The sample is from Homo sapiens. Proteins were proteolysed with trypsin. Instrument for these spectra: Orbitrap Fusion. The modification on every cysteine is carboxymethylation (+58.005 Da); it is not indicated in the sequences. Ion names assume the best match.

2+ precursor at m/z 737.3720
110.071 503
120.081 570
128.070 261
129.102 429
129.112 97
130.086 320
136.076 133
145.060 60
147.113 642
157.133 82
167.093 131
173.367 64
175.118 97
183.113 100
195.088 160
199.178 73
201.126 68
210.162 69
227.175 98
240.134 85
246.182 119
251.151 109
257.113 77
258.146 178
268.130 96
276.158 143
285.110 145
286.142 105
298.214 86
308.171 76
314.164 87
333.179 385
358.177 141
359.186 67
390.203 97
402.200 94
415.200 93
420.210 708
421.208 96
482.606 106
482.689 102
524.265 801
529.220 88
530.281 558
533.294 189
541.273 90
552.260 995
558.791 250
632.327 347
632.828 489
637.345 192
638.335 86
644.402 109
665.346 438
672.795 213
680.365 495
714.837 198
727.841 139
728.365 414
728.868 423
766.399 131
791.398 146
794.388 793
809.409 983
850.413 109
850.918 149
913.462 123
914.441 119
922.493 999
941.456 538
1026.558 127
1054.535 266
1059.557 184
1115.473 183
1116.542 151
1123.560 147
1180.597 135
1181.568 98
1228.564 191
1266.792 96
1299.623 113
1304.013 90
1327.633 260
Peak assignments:
ion	m/z
y1	147.113
y2	276.158
y3	333.179
y4	420.210
y5	533.294
y6	680.365
y7	809.409
y8	922.493
y9	1059.557
y9^2	530.281
y10^2	558.791
y11^2	632.327
b3	358.177
b4	415.200
b5	552.260
b6	665.346
b7	794.388
b8	941.456
b9	1054.535
b12	1327.633
y1-H2O	129.102
y1-NH3	130.086
y2-H2O	258.146
y4-H2O	402.200
y7-H2O	791.398
b10-H2O	1123.560
b11-H2O	1180.597
b11-NH3	1181.568
a2	183.113
a5	524.265
a6	637.345
a8	913.462
p-H2O^2	728.365
p-NH3^2	728.868
internal SG	145.060
internal GH-CO	167.093
internal GH	195.088
internal LS	201.126
internal HL	251.151
internal GHL	308.171
internal LEF	390.203
imm(H)	110.071
imm(F)	120.081
y11^2 13C	632.828
Rank 1: [Gln->pyro-Glu]-QVFGHLEFLSGEK, secure
PTMs: cyclisation to pyroglutamate on the N-terminus
Chemical formula: C69H100N16O20
Monoisotopic mass: 1472.7300 Da
Matched intensity: 77%
Backbone bonds with an ion: 11 of 12
Source protein: Lysine-rich nucleolar protein 1 (KNOP1, Q1ED39)
Residues whose order the peaks leave open: Q1-V2